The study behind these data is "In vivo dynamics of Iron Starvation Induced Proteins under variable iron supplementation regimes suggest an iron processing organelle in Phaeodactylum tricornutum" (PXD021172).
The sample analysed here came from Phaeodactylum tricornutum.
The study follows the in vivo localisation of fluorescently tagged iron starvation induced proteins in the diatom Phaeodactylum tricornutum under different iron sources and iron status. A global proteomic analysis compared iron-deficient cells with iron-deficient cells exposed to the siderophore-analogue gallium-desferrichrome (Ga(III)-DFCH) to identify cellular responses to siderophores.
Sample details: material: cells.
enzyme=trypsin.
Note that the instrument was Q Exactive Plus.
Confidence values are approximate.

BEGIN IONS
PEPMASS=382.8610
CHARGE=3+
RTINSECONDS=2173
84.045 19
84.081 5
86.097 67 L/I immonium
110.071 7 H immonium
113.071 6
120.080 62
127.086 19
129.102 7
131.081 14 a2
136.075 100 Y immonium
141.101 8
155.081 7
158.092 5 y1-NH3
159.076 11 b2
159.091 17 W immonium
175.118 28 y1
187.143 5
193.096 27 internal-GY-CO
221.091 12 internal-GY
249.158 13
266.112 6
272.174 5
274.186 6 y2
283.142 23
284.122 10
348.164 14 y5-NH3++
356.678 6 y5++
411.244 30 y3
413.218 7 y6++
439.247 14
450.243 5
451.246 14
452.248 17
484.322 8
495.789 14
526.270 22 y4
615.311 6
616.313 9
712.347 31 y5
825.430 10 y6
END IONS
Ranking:
#1 TGYLWDHVR, 99%
Mods: none | Monoisotopic mass: 1145.5618 Da | Precursor mass error: -0.5 ppm | Explained intensity: 60% | From protein: Peptidase M16C associated domain-containing protein (PHATRDRAFT_232, B7FSD7) | Organism: Phaeodactylum tricornutum | Measured neutral mass: 1145.561 Da